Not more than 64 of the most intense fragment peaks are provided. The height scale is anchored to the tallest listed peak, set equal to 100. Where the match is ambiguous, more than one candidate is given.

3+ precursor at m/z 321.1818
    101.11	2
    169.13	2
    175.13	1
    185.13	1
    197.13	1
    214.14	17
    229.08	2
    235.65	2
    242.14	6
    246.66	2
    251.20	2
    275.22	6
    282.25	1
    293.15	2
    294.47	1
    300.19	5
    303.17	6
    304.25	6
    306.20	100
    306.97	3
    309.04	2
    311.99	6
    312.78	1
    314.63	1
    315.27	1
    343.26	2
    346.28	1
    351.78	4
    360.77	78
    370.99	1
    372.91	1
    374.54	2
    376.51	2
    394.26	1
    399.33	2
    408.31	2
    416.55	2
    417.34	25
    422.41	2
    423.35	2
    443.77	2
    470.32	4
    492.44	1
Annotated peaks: a2 (214.14) | y4^2 (235.65) | b2 (242.14) | b4^2 (246.66) | y6^2 (360.77) | y3 (399.33) | y7^2 (417.34) | y4 (470.32)
Possible sequences:
1. (+57.02)-ALLHASHR | high
PTMs: carbamidomethylation on the N-terminus; Theoretical neutral mass: 960.5253 Da; Precursor mass error: -1.8 ppm; Bonds covered: 4 of 7; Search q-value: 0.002; Measured neutral mass: 960.524 Da

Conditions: Source organism: Staphylococcus aureus subsp. aureus str. Newman. Digestion protease: trypsin. The method of fragmentation was CID. Fragment m/z values are accurate only to about 0.5.